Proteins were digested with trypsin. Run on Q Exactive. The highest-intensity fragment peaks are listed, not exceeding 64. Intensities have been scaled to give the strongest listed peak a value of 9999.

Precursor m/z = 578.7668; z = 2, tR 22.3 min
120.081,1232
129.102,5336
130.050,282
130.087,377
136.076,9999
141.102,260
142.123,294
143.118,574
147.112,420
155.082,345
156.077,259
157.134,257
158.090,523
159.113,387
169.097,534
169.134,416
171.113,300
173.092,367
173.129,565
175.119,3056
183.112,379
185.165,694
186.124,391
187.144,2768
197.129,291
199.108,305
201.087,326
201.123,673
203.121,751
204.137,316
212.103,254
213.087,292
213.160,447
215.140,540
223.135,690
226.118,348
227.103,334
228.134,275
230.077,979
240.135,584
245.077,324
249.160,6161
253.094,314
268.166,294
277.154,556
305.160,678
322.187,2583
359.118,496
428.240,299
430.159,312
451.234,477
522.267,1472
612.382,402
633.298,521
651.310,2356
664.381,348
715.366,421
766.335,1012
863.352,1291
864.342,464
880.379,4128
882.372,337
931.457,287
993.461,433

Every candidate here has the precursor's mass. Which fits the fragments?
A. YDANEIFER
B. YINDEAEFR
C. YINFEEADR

B, that is, YINDEAEFR. Matches among the b and y ions: 3 for A, 9 for B and 5 for C.

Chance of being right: 99%
Assigned peaks: 175.119 [y1]; 322.187 [y2]; 451.234 [y3]; 522.267 [y4]; 651.310 [y5]; 766.335 [y6]; 880.379 [y7]; 993.461 [y8]; 277.154 [b2]; 158.090 [y1-NH3]; 305.160 [y2-NH3]; 633.298 [y5-H2O]; 863.352 [y7-NH3]; 249.160 [a2]; 173.092 [int EA-CO]; 201.087 [int EA]; 228.134 [int IN]; 230.077 [int ND]; 245.077 [int DE]; 359.118 [int NDE]; 430.159 [int NDEA]; 120.081 [imm. F]; 136.076 [imm. Y]